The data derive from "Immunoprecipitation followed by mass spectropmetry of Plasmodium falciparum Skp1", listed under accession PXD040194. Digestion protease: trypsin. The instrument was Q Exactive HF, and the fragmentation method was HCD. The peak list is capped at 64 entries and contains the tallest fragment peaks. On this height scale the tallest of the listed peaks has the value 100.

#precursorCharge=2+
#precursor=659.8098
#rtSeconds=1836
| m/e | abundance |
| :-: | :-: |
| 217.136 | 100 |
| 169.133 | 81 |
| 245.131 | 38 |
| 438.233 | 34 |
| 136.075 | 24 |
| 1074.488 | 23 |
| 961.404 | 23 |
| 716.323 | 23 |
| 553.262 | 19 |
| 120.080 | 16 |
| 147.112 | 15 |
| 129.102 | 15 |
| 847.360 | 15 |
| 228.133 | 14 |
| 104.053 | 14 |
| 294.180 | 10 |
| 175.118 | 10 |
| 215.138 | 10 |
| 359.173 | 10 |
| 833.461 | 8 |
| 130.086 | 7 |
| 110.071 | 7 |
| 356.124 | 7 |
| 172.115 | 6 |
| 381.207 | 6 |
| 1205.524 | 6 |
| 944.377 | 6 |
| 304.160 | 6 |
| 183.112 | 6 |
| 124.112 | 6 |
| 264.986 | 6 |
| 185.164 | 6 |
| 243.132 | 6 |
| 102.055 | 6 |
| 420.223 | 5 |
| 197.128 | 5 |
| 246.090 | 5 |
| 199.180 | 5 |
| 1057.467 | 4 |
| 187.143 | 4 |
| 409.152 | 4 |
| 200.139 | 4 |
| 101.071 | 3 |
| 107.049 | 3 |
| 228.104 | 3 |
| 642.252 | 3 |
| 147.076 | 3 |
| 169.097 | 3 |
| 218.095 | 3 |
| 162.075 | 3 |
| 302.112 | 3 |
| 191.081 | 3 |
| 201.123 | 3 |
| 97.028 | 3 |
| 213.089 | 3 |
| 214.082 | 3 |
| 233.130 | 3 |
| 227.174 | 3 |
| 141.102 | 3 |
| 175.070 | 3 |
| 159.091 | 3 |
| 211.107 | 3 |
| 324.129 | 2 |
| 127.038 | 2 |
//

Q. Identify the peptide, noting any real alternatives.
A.
1) IMLNMYDGSFK (high)

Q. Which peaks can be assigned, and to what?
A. [(104.05, "imm(M)"), (120.08, "imm(F)"), (129.10, "y1-H2O"), (130.09, "y1-NH3"), (136.08, "imm(Y)"), (147.11, "y1"), (200.14, "LN-CO internal"), (217.14, "a2"), (218.10, "NM-CO internal"), (228.13, "LN internal"), (245.13, "b2"), (246.09, "NM internal"), (294.18, "y2"), (359.17, "MLN internal"), (381.21, "y3"), (409.15, "NMY internal"), (420.22, "y4-H2O"), (438.23, "y4"), (553.26, "y5"), (716.32, "y6"), (847.36, "y7"), (944.38, "y8-NH3"), (961.40, "y8"), (1057.47, "y9-NH3"), (1074.49, "y9"), (1205.52, "y10")]